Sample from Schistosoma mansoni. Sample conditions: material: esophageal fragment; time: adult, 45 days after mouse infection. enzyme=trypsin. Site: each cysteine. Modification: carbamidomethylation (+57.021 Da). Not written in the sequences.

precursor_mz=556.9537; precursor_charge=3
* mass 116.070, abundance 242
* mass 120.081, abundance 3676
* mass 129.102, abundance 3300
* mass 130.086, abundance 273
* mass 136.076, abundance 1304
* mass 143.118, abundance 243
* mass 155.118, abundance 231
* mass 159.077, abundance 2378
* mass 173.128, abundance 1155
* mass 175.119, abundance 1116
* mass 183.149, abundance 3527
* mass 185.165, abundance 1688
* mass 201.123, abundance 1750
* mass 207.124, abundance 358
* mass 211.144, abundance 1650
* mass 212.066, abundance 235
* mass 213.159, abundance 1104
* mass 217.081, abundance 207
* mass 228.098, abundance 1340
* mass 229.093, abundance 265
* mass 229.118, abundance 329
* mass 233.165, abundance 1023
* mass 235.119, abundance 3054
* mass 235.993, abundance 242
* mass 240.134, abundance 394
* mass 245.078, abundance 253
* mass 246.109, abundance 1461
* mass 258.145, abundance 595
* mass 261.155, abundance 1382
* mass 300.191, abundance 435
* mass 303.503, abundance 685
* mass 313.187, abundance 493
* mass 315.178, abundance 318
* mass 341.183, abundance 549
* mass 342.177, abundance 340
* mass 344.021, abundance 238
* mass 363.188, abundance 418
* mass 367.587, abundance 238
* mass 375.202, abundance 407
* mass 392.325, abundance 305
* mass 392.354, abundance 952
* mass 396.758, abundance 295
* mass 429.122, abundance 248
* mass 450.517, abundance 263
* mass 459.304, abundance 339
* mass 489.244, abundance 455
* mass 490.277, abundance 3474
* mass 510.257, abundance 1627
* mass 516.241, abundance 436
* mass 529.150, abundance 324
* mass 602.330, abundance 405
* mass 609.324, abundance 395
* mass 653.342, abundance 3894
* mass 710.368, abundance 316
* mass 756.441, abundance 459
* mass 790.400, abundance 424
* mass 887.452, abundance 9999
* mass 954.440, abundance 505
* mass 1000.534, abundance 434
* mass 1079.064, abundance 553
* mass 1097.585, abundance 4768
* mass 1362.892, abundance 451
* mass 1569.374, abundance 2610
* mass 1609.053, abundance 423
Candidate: FINNLLDETVFSEK
Match probability: 99%
Cleavages seen: 9 of 13
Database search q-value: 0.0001
Species: Schistosoma mansoni
Measured neutral mass: 1667.839 Da
Ions assigned:
* mass 116.070, abundance 242, ion ?
* mass 120.081, abundance 3676, ion imm F
* mass 129.102, abundance 3300, ion y1-H2O
* mass 130.086, abundance 273, ion y1-NH3
* mass 136.076, abundance 1304, ion ?
* mass 143.118, abundance 243, ion ?
* mass 155.118, abundance 231, ion ?
* mass 159.077, abundance 2378, ion ?
* mass 173.128, abundance 1155, ion ?
* mass 175.119, abundance 1116, ion ?
* mass 183.149, abundance 3527, ion ?
* mass 185.165, abundance 1688, ion ?
* mass 201.123, abundance 1750, ion ?
* mass 207.124, abundance 358, ion ?
* mass 211.144, abundance 1650, ion ?
* mass 212.066, abundance 235, ion ?
* mass 213.159, abundance 1104, ion ?
* mass 217.081, abundance 207, ion ?
* mass 228.098, abundance 1340, ion ?
* mass 229.093, abundance 265, ion ?
* mass 229.118, abundance 329, ion ?
* mass 233.165, abundance 1023, ion a2
* mass 235.119, abundance 3054, ion ?
* mass 235.993, abundance 242, ion ?
* mass 240.134, abundance 394, ion ?
* mass 245.078, abundance 253, ion ?
* mass 246.109, abundance 1461, ion ?
* mass 258.145, abundance 595, ion y2-H2O
* mass 261.155, abundance 1382, ion b2
* mass 300.191, abundance 435, ion ?
* mass 303.503, abundance 685, ion ?
* mass 313.187, abundance 493, ion ?
* mass 315.178, abundance 318, ion ?
* mass 341.183, abundance 549, ion ?
* mass 342.177, abundance 340, ion ?
* mass 344.021, abundance 238, ion ?
* mass 363.188, abundance 418, ion y3
* mass 367.587, abundance 238, ion ?
* mass 375.202, abundance 407, ion b3
* mass 392.325, abundance 305, ion ?
* mass 392.354, abundance 952, ion ?
* mass 396.758, abundance 295, ion ?
* mass 429.122, abundance 248, ion ?
* mass 450.517, abundance 263, ion ?
* mass 459.304, abundance 339, ion ?
* mass 489.244, abundance 455, ion b4
* mass 490.277, abundance 3474, ion ?
* mass 510.257, abundance 1627, ion y4
* mass 516.241, abundance 436, ion ?
* mass 529.150, abundance 324, ion ?
* mass 602.330, abundance 405, ion b5
* mass 609.324, abundance 395, ion y5
* mass 653.342, abundance 3894, ion ?
* mass 710.368, abundance 316, ion y6
* mass 756.441, abundance 459, ion ?
* mass 790.400, abundance 424, ion ?
* mass 887.452, abundance 9999, ion ?
* mass 954.440, abundance 505, ion y8
* mass 1000.534, abundance 434, ion ?
* mass 1079.064, abundance 553, ion ?
* mass 1097.585, abundance 4768, ion ?
* mass 1362.892, abundance 451, ion ?
* mass 1569.374, abundance 2610, ion ?
* mass 1609.053, abundance 423, ion ?